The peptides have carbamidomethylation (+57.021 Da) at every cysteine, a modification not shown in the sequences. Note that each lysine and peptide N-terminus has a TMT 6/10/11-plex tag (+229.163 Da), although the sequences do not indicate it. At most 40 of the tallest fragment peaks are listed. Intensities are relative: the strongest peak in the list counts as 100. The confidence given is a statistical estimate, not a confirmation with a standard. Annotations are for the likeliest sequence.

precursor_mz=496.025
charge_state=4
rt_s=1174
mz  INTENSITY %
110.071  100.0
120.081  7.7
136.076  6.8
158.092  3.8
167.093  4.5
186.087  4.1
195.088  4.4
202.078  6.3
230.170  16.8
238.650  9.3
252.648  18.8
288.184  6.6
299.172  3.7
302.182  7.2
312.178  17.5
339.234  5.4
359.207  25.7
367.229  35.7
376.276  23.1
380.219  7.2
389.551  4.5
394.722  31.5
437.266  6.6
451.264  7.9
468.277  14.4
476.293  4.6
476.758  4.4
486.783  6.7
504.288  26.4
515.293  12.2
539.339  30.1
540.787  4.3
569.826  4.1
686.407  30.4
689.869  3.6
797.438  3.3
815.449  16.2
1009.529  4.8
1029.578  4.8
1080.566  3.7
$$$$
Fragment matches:
110.071,immonium H
367.229,b1
394.722,b5²⁺
686.407,y3
539.339,y2
504.288,b2
359.207,b4²⁺
376.276,y1
252.648,b2²⁺
230.170,whole tag
815.449,y4
515.293,b8²⁺
451.264,b6²⁺
120.081,immonium F
302.182,b3²⁺
136.076,immonium Y
486.783,b7²⁺
339.234,a1
1029.578,b8
1009.529,y6
476.293,a2
389.551,b9³⁺
167.093,internal GH-CO
195.088,internal GH
476.758,y5²⁺
540.787,y7²⁺
186.087,internal NA
158.092,internal NA-CO
1080.566,y7
299.172,internal NAL
689.869,y10²⁺
797.438,y4-H2O
Peptide call: HHVNALAGHEFYK
Match probability: 99%
Elemental formula: C86[13C]8H139N23[15N]2O22
Monoisotopic mass: 1980.0736 Da
Explained intensity: 87%
Cleavages seen: 12 of 12
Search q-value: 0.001
Source protein: TonB-dependent receptor (EU348_17185, A0A411DR24)
Residues: 490-502

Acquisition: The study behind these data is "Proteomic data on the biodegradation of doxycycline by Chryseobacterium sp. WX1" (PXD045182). The biological source of the sample is Chryseobacterium sp. P567. Sample conditions: strain: WX1; material: cells; time: 24 h; medium: doxycycline degradation medium. The proteins had been digested by trypsin. Instrument and fragmentation method: Orbitrap Exploris 480, HCD.